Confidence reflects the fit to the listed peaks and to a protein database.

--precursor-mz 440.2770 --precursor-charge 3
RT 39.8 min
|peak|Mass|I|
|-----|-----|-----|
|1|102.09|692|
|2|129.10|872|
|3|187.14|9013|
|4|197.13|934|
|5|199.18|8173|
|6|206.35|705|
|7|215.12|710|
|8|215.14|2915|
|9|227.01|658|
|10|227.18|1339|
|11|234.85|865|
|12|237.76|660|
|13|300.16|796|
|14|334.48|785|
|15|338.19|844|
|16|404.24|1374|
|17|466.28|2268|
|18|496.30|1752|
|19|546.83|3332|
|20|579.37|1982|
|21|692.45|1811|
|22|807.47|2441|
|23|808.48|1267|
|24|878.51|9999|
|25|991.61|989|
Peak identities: {"878.51": "y7", "187.14": "IT-CO internal", "199.18": "a2", "546.83": "y9++", "215.14": "IT internal", "807.47": "y6", "466.28": "y3", "579.37": "y4", "692.45": "y5", "496.30": "y8++", "404.24": "y6++", "227.18": "b2", "991.61": "y8", "197.13": "IT-H2O internal", "300.16": "IAD internal"}
Rank 1: IITIADLIKYR [very strong]
PTMs: none; Chemical formula: C62H107N15O16; Calculated mass: 1317.8020 Da; Error: +5.4 ppm; Intensity explained: 86%; Cleavages seen: 7 of 10

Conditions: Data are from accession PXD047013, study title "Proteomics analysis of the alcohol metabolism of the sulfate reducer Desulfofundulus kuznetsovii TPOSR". Taxon: Desulfofundulus sp. TPOSR. Conditions of this sample: strain: TPOSR (DSM 110707); genome: GCF_011393055.1; material: cells; treatment: lactate (20 mM) as electron donor; time: mid-exponential phase. Digestion of the proteins employed trypsin. The fragmentation method was HCD, and the measurements were made on Orbitrap Exploris 480.